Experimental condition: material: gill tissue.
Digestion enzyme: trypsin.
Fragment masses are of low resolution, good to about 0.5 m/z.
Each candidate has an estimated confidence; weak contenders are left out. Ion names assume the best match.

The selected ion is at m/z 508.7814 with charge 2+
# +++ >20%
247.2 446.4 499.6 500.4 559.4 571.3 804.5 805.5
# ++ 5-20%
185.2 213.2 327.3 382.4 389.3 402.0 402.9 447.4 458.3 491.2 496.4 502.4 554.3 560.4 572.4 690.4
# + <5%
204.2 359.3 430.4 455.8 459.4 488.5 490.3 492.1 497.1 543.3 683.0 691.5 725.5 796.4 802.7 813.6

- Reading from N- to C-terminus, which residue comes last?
  K, that is, lysine.

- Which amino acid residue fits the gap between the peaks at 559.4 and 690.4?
  The match is methionine (M): gap 131.0, residue mass 131.0.

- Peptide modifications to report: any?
  No, none to report.

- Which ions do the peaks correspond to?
  y2 = 204.2 | y4 = 389.3 | y5 = 446.4 | y6 = 559.4 | y7 = 690.4 | y8 = 804.5 | y8(2+) = 402.9 | b2 = 213.2 | b3 = 327.3 | b4 = 458.3 | b5 = 571.3 | b8 = 813.6 | b5-NH3 = 554.3 | b7-NH3 = 725.5 | b8-NH3 = 796.4 | a2 = 185.2 | a4 = 430.4 | precursor-H2O(2+) = 499.6 | y5 isotope = 447.4 | y6 isotope = 560.4 | b5 isotope = 572.4 | y7 isotope = 691.5 | y8 isotope = 805.5

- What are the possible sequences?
  LVNMIGNAGK (confidence 0.99)

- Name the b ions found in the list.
  b2, b3, b4, b5 and b8.

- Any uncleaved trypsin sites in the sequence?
  No site was missed.

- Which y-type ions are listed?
  y2, y4, y5, y6, y7 and y8.